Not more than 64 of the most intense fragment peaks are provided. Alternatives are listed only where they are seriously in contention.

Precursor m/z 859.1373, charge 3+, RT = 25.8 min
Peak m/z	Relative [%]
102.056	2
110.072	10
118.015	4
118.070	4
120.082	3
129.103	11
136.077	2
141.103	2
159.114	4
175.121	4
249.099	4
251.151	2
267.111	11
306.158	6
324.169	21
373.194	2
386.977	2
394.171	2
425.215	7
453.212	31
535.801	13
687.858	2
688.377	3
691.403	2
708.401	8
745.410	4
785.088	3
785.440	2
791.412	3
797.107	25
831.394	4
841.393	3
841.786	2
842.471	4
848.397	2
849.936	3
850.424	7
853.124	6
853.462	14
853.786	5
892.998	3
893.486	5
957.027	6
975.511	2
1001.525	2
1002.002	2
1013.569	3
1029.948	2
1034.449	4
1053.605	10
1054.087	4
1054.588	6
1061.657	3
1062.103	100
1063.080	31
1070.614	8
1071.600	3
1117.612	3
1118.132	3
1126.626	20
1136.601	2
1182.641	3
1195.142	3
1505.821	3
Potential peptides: {"SVHEPLQTGLKSIDGMVPIGRGQR": "strong, 90%"}
Theoretical neutral mass: 2574.3700 Da
Precursor mass error: +7.8 ppm
Share of listed intensity explained: 65%
From protein: ATP synthase subunit alpha (atpA, A0A8S0W1Q7)
Organism: Acididesulfobacillus acetoxydans
Peak annotations: y20^2 1062.10, b4 453.21, y22^3 797.11, b3 324.17, y21^2 1126.63, precursor-NH3^3 853.46, y10^2 535.80, internal HE 267.11, immonium H 110.07, y10 1070.61, a4 425.22, precursor-H2O^3 853.12, b3-H2O 306.16, y18^2 957.03, y16^2 842.47, internal HE-H2O 249.10, a2 159.11, y1 175.12, y22^2 1195.14, b14 1505.82, b7 791.41, y21-H2O^2 1117.61, y17^2 893.00, y9 1013.57, immonium E 102.06

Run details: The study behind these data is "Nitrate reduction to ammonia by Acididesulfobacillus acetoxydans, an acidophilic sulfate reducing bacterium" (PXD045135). Organism of origin: Acididesulfobacillus acetoxydans. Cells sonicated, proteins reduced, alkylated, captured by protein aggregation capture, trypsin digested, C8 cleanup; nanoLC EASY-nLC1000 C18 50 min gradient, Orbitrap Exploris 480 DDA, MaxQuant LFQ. Protease used: trypsin. Fragmentation: HCD; instrument: Orbitrap Exploris 480.